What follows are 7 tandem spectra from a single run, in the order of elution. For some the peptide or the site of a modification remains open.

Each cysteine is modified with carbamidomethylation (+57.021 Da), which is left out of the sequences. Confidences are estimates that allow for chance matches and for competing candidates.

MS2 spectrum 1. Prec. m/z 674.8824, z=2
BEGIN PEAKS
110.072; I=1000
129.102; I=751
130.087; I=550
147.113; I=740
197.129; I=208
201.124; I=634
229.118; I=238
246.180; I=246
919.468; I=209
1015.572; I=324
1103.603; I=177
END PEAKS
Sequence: VPHGEQGTIIAVK [90%]
Peak labels:
- 110.072: imm H
- 129.102: y1-H2O
- 130.087: y1-NH3
- 147.113: y1
- 197.129: b2
- 246.180: y2
- 919.468: b9
- 1015.572: y10
- 1103.603: b11

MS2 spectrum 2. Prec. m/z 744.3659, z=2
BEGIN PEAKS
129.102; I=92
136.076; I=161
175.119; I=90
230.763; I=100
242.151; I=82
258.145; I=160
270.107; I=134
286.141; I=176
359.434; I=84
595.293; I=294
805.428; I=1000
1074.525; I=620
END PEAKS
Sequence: DGLQPGDPLPGEHR [90%]
Peak labels:
- 175.119: y1
- 242.151: int(LQ)
- 258.145: a3
- 270.107: int(PGD)
- 286.141: b3
- 595.293: y5
- 805.428: y7
- 1074.525: y10

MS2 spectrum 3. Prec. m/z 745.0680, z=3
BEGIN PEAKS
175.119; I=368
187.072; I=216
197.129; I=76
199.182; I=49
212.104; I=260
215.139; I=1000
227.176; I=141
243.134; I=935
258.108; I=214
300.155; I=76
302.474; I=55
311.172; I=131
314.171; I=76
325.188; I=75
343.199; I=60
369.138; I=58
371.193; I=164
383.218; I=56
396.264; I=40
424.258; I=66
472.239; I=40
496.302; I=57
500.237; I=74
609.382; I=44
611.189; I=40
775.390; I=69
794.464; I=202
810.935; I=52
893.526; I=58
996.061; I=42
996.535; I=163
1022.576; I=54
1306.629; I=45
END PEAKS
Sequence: LEAGEIILAGSFTRPMWVSR [90%]
Peak labels:
- 175.119: y1
- 187.072: int(GE)
- 199.182: int(II-CO)
- 215.139: a2
- 227.176: int(II)
- 243.134: b2
- 258.108: int(EAG)
- 300.155: int(GEI)
- 314.171: b3
- 343.199: a4
- 371.193: b4
- 472.239: a5
- 500.237: b5
- 775.390: y6
- 810.935: y14++
- 1306.629: y11-NH3

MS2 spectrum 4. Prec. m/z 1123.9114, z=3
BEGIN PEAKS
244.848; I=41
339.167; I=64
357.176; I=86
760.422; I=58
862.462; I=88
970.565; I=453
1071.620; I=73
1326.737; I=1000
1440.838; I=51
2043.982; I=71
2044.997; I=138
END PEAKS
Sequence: DAPTPEYTEATLRDEAGLLPGTTPIGGGTILSR [60%]; else none of these [40%]
Peak labels:
- 357.176: int(PGTT)
- 760.422: y8
- 970.565: y10
- 1071.620: y11
- 1326.737: y14
- 2043.982: b19
- 2044.997: b19 13C

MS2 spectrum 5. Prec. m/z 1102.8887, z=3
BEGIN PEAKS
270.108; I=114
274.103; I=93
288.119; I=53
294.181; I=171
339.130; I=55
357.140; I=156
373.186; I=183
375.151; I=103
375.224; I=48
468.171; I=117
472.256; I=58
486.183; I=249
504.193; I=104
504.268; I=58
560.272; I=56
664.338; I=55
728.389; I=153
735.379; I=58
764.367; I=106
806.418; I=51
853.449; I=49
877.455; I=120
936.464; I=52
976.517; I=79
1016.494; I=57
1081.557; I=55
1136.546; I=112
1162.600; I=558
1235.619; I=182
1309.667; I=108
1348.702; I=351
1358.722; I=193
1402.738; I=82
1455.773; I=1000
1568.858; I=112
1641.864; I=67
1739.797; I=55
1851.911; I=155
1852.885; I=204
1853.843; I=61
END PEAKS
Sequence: SEGTEPFQVAAAGGHAEVLPPVPGYLEVELDK [90%]
Peak labels:
- 270.108: int(EGT-H2O)
- 274.103: b3
- 288.119: int(EGT)
- 294.181: int(PPV)
- 357.140: b4-H2O
- 373.186: int(PFQ)
- 375.151: b4
- 375.224: y3
- 472.256: int(PFQV)
- 486.183: b5-H2O
- 504.193: b5
- 504.268: y4
- 560.272: int(PGYLE)
- 728.389: y13++
- 1162.600: y10
- 1358.722: y12
- 1455.773: y13
- 1568.858: y14

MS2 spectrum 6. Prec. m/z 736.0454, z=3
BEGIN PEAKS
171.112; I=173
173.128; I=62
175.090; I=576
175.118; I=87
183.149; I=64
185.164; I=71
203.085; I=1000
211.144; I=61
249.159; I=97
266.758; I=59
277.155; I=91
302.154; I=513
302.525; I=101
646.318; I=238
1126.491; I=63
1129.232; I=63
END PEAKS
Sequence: MAVLYLLLAGERDDERGGDL [60%]; else none of these [40%]
Peak labels:
- 171.112: int(AV)
- 175.090: a2
- 203.085: b2
- 249.159: int(LY-CO)
- 277.155: int(LY)
- 302.154: b3
- 646.318: y6

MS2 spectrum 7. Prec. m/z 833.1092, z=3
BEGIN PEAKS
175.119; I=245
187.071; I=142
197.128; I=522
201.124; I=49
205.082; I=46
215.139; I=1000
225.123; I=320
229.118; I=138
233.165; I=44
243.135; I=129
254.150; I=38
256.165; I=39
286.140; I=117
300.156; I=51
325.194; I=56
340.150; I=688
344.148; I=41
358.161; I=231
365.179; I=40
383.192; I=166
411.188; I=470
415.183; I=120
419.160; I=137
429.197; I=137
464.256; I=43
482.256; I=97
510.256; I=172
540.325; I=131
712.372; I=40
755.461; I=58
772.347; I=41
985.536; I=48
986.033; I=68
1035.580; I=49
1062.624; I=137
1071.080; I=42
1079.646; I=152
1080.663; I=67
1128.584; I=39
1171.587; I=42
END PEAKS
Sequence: EIDAVEDLLAYADPARPLAWLR [90%]
Peak labels:
- 175.119: y1
- 187.071: int(DA)
- 201.124: int(ID-CO)
- 215.139: a2
- 225.123: b2-H2O
- 229.118: int(ID)
- 243.135: b2
- 286.140: int(DAV)
- 300.156: int(IDA)
- 340.150: b3-H2O
- 344.148: int(VED)
- 358.161: b3
- 411.188: b4-H2O
- 415.183: int(DAVE)
- 429.197: b4
- 510.256: b5-H2O
- 540.325: y9++
- 755.461: y6
- 772.347: b7
- 985.536: y17++
- 986.033: y17++ 13C
- 1062.624: y9-NH3
- 1079.646: y9

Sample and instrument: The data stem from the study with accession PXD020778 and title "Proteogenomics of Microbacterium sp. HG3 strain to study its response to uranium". The sample is from Microbacterium sp. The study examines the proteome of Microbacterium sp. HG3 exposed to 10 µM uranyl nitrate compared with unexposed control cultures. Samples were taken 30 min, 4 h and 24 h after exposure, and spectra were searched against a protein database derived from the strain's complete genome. Sample details: strain: HG3. The proteins underwent trypsin digestion. The mass spectrometer used for acquisition was Q Exactive HF.